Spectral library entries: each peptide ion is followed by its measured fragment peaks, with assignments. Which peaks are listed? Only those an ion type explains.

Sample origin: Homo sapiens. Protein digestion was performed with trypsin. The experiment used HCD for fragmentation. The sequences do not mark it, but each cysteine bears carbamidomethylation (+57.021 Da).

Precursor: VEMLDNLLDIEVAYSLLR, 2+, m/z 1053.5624
175.12	16 <y1>
201.12	19 <a2>
217.14	9 <internal-ML-28>
228.13	4 <internal-NL>
229.12	74 <b2>
230.08	5 <internal-DN>
245.13	6 <internal-ML>
261.09	4 <internal-EM>
288.20	6 <y2>
342.20	5 <internal-LLD>
343.16	16 <internal-LDN>
360.16	42 <b3>
401.29	6 <y3>
445.25	4 <a4>
456.25	10 <internal-LDNL>
473.25	5 <b4>
488.32	20 <y4>
489.20	7 <internal-EMLD>
570.26	8 <b5-18>
588.27	9 <b5>
651.38	20 <y5>
685.28	17 <b6-17>
702.31	8 <b6>
722.42	38 <y6>
798.37	12 <b7-17>
815.40	17 <b7>
821.49	29 <y7>
911.45	5 <b8-17>
928.48	4 <b8>
950.53	60 <y8>
1043.52	4 <b9>
1063.62	50 <y9>
1160.63	4 <y10-18>
1161.62	4 <y10-17>
1178.64	95 <y10>
1291.73	100 <y11>
1404.81	21 <y12>
1518.86	20 <y13>
1616.86	4 <y14-17>
1633.88	27 <y14>
1746.97	6 <y15>
1747.97	7 <y15 iso1>
Assignment confidence: confident, 99%

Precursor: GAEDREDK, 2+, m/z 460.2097
84.05	9 <E-18 immonium>
84.08	100 <K-17 immonium>
101.07	73 <a2>
101.11	8 <K immonium>
102.06	27 <E immonium>
112.09	30 <R-17 immonium>
129.07	37 <b2>
129.10	59 <y1-18>
129.11	7 <R immonium>
130.09	39 <y1-17>
147.11	59 <y1>
262.14	26 <y2>
274.15	4 <y4^2>
373.18	4 <y3-18>
396.18	12 <y6^2>
431.70	17 <y7^2>
451.20	9 <precursor-18^2>
547.28	7 <y4>
630.29	5 <a6>
658.28	8 <b6>
662.31	11 <y5>
Assignment confidence: confident, 99%

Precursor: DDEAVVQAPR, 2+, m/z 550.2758
84.05	22 <E-18 immonium>
88.04	13 <a1>
101.07	9 <Q immonium>
102.06	32 <E immonium>
112.09	14 <R-17 immonium>
143.12	7 <internal-AV-28>
171.11	6 <internal-AV>
173.09	5 <internal-EA-28>
175.12	31 <y1>
201.09	18 <internal-EA>
203.07	27 <a2>
228.13	5 <internal-VQ>
231.06	65 <b2>
255.15	15 <y2-17>
272.17	21 <y2>
316.11	8 <internal-DEA>
326.18	5 <y3-17>
332.11	5 <a3>
342.09	8 <b3-18>
343.21	23 <y3>
360.10	54 <b3>
413.13	13 <b4-18>
431.14	43 <b4>
454.24	6 <y4-17>
471.27	40 <y4>
530.21	7 <b5>
570.34	100 <y5>
669.41	59 <y6>
740.44	39 <y7>
869.49	7 <y8>
Assignment confidence: fairly confident, 90%